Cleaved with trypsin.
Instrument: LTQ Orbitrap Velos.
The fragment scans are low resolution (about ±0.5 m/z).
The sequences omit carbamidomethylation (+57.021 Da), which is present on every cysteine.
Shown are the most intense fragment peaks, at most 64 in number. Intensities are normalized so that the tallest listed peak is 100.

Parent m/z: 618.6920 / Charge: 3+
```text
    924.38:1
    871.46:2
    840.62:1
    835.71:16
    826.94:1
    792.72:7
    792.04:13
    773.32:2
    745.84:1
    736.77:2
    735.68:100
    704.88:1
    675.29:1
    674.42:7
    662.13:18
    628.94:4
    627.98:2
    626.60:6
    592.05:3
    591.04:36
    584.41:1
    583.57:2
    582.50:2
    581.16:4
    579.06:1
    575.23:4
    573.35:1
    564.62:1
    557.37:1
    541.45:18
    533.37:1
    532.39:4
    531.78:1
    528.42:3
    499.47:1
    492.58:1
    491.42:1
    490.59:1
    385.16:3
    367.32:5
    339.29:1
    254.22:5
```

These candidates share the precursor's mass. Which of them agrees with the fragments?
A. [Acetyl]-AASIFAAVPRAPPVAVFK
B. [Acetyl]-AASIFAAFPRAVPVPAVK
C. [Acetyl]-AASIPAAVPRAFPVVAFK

Chosen: A ([Acetyl]-AASIFAAVPRAPPVAVFK). Totals of matched b and y ions: 13 for A, 11 for B and 6 for C.

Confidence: 99%
Marked peaks: 541.45: y10^2+; 591.04: y11^2+; 626.60: y12^2+; 662.13: y13^2+; 735.68: y14^2+; 792.04: y15^2+; 528.42: y15^3+; 835.71: y16^2+; 581.16: y17^3+; 385.16: b4; 674.42: b7; 254.22: b3-H2O; 367.32: b4-H2O; 675.29: b7 isotope